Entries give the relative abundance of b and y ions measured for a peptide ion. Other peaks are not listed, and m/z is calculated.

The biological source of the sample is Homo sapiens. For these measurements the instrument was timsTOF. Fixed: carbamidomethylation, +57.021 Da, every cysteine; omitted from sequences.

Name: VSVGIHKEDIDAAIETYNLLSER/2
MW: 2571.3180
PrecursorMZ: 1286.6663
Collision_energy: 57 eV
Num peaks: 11
286.176 986 b3
304.162 768 y2
593.341 628 b6
721.436 897 b7
995.516 768 y8
1124.558 525 y9
1193.616 858 b11
1237.642 333 y10
1308.679 986 y11
1335.690 999 b13
1379.717 371 y12

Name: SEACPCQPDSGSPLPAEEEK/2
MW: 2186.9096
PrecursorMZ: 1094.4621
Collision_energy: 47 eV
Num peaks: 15
276.155 593 y2
448.150 206 b4
534.241 286 y4
545.202 493 b5
605.278 559 y5
702.330 360 y6
705.233 999 b6
833.292 433 b7
912.467 679 y8
999.499 280 y9
1132.403 180 b10
1143.553 280 y11
1258.580 193 y12
1276.457 300 b12
1355.633 473 y13

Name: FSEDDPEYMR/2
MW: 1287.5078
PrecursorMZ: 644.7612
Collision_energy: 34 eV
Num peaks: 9
364.150 344 b3
469.223 311 y3
594.204 323 b5
598.265 573 y4
695.318 999 y5
810.345 389 y6
925.372 315 y7
1054.415 229 y8
1141.447 319 y9

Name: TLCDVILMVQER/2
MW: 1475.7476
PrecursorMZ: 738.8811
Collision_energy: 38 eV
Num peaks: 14
215.139 422 b2
375.170 225 b3
432.220 289 y3
490.197 266 b4
531.289 806 y4
589.265 431 b5
662.329 999 y5
702.349 307 b6
775.413 550 y6
888.497 170 y7
987.566 46 y8
1045.542 69 b9
1102.593 119 y9
1262.623 188 y10

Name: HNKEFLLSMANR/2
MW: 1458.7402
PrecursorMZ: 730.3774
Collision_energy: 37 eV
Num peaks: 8
491.239 999 y4
509.247 803 b4
578.271 588 y5
656.315 560 b5
691.356 467 y6
804.440 700 y7
951.508 411 y8
1080.551 961 y9

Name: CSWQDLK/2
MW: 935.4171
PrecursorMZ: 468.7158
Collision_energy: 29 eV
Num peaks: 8
248.070 491 b2
260.197 491 y2
375.224 641 y3
434.149 433 b3
503.282 999 y4
677.235 475 b5
689.362 691 y5
776.394 749 y6

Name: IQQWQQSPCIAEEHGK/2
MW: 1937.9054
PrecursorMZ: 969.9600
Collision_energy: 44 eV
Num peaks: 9
370.208 509 b3
470.236 999 y4
556.288 721 b4
812.405 601 b6
899.437 204 b7
1040.483 675 y9
1127.515 342 y10
1340.642 342 b11
1383.632 370 y12